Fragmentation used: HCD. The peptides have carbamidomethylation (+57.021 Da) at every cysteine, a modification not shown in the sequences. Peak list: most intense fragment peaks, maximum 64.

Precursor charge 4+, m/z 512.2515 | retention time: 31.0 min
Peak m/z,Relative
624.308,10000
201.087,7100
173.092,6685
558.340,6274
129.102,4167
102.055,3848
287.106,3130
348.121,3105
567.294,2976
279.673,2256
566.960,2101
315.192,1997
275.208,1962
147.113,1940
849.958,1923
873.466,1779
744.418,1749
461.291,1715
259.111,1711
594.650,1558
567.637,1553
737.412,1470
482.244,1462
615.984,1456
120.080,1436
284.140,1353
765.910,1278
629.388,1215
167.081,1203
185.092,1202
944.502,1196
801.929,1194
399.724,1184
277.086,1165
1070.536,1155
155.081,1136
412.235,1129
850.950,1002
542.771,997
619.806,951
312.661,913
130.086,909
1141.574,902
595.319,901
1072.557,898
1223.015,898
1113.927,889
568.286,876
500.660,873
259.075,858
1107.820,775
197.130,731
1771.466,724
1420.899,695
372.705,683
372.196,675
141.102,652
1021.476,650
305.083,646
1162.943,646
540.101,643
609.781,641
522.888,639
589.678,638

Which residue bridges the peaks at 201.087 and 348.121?
gap=147.034; residue=methionine (M) with oxidation; residue mass=147.035

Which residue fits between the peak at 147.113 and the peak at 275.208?
The gap is 128.095, which matches lysine (K), residue mass 128.095.

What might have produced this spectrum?
AEM[+15.9949]PATEKDLAEDAPWKK, 99%

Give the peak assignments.
| m/z | ion |
|---|---|
| 102.055 | imm(E) |
| 129.102 | y1-H2O |
| 130.086 | y1-NH3 |
| 147.113 | y1 |
| 173.092 | a2 |
| 201.087 | b2 |
| 275.208 | y2 |
| 279.673 | y4++ |
| 315.192 | y5++ |
| 348.121 | b3 |
| 372.705 | y6++ |
| 412.235 | internal PWK |
| 461.291 | y3 |
| 558.340 | y4 |
| 566.960 | y15+++ |
| 567.294 | y15+++ isotope |

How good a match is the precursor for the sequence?
Compared with the calculated m/z (512.2517), the error amounts to -0.3 ppm.

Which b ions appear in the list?
b2 and b3.